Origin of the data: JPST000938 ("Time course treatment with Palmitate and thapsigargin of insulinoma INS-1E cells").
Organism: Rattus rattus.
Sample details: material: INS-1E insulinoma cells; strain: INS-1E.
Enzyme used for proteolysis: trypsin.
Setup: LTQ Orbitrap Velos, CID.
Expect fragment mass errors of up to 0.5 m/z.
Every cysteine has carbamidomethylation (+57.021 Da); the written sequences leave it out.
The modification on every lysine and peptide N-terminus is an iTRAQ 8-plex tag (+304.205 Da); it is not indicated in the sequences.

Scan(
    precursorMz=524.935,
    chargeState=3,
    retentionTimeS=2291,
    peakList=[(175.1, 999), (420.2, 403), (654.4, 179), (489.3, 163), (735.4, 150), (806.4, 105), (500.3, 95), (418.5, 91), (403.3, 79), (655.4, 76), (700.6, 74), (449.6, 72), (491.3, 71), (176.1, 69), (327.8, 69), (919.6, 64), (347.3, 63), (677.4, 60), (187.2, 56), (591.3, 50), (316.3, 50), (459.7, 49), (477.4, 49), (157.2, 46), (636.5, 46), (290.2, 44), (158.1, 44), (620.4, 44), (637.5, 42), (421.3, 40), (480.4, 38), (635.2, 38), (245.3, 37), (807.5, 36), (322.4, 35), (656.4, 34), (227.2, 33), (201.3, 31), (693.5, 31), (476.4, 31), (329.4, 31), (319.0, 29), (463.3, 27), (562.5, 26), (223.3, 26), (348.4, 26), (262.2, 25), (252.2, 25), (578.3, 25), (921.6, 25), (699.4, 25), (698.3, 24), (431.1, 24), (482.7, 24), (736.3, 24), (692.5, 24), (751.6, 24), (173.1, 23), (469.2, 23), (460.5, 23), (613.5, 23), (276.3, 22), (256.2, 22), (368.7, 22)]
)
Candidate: DAEDALHNLDR [very strong, 99%]
Chemical formula: C58[13C]7H105N20[15N]O24
Intensity explained: 56%
Neutral mass: 1571.783 Da
Peaks accounted for: 175.1: y(1), 290.2: y(2), 403.3: y(3), 654.4: y(5), 327.8: y(5)^2+, 477.4: y(8)^2+, 491.3: b(2), 620.4: b(3), 735.4: b(4), 806.4: b(5), 500.3: y(4)-NH3, 463.3: a(2), 420.2: y(7)^2+ or b(1), 655.4: y(5) M+1, 736.3: b(4) M+1, 807.5: b(5) M+1